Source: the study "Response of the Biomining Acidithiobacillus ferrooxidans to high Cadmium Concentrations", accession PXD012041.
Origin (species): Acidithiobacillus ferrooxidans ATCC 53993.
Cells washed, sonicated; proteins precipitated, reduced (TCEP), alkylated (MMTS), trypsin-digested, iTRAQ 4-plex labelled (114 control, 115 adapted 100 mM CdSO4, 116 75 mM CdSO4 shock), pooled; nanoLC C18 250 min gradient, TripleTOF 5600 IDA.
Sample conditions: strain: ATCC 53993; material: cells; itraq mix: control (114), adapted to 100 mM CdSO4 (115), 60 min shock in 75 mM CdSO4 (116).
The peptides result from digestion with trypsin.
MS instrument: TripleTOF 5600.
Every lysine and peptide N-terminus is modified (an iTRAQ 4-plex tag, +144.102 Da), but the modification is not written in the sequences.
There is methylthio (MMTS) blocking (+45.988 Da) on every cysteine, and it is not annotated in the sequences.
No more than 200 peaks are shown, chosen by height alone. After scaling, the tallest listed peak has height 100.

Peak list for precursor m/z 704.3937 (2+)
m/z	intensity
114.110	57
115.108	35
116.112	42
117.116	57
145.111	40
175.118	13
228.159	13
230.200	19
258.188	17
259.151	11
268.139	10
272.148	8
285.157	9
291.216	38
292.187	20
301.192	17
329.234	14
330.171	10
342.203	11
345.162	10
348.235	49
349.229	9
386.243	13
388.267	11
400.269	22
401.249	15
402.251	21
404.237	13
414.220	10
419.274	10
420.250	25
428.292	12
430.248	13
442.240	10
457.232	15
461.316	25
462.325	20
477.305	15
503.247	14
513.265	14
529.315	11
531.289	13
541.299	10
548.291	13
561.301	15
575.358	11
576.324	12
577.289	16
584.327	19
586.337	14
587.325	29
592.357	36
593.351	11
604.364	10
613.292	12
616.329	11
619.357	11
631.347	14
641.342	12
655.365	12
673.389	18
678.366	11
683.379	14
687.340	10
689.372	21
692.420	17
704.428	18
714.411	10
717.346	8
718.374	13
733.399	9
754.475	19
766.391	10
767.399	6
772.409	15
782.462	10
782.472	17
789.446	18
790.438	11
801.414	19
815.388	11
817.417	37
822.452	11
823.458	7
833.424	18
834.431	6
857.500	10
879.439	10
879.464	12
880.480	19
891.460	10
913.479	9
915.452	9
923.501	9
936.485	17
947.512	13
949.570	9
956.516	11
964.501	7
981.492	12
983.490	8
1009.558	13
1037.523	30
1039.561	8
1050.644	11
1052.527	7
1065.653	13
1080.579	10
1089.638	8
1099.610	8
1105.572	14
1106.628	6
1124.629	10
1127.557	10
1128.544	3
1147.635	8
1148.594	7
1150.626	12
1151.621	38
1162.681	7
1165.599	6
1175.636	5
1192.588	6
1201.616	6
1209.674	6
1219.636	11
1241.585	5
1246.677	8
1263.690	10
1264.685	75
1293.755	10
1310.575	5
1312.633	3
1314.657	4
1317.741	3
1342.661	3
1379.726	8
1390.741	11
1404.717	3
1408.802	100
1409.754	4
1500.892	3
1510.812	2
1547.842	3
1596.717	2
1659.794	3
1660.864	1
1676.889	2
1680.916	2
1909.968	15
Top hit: LAAEGMVMLGK
How sure: probable
Modifications: only the fixed ones; Chemical formula: C56[13C]6H110N14[15N]2O16S2; Precursor error: -10.0 ppm; Intensity explained: 22%; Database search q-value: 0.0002; From protein: Glutamyl-tRNA(Gln) amidotransferase subunit A (gatA, A0A2W1K098); Position in protein: 110-120; Neutral mass: 1406.773 Da
Labelled peaks:
114.110: reporter ion
117.116: reporter ion
348.235: y2
116.112: reporter ion
145.111: cleaved tag
291.216: y1
592.357: y4
115.108: reporter ion
461.316: y3
400.269: b3
230.200: a1
329.234: b2
586.337: b5
531.289: y9-H2O++
1150.626: y10
529.315: b4